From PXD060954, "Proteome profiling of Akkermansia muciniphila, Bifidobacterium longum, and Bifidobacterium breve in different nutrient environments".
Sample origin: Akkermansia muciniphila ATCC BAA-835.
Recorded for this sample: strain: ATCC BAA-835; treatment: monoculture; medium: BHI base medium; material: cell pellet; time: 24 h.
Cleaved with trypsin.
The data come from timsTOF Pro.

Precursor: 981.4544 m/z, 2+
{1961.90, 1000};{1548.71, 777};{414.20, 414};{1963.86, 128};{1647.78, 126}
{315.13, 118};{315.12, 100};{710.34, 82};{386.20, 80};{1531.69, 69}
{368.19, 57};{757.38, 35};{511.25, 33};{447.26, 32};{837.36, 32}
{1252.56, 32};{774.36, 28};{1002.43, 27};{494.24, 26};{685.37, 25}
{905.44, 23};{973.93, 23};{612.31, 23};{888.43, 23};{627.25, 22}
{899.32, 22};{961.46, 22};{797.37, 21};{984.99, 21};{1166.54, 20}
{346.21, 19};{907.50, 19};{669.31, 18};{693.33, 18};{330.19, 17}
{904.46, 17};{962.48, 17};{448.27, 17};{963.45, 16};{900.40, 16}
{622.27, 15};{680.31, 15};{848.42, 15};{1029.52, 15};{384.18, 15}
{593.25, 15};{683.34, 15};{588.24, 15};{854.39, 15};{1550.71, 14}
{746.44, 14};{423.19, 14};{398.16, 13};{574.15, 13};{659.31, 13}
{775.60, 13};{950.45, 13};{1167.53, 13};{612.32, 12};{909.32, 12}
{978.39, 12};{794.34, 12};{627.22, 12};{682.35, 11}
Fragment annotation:
346.21 y4
447.26 y5 +T
757.38 y7 +FY
904.46 y8 +F
961.46 y9 +G
1252.56 y12 +SGM[+15.9949]
1548.71 y15 +PAQ
1647.78 y16 +V
888.43 y17²⁺ +Q
315.13 b3 +ADQ
414.20 b4 +V
511.25 b5 +P
710.34 b7 +AQ
797.37 b8 +S
854.39 b9 +G
1531.69 y15-NH3
693.33 b7-NH3
386.20 a4
682.35 a7
1961.90 precursor
588.24 int PAQSGM[+15.9949]
What it could be: {"ADQVPAQSGM[+15.9949]GFFYTGAAK": "99%"}
Theoretical neutral mass: 1960.8989 Da
Precursor mass error: -2.4 ppm
Share of listed intensity explained: 75%
Bonds covered: 12 of 18
Protein: glycine--tRNA ligase (Amuc_1774, B2UMN6)
Species: Akkermansia muciniphila
Neutral mass: 1960.894 Da
Residues the ladder does not order: A1-D2, A6-Q7, F13-Y14, G16-K19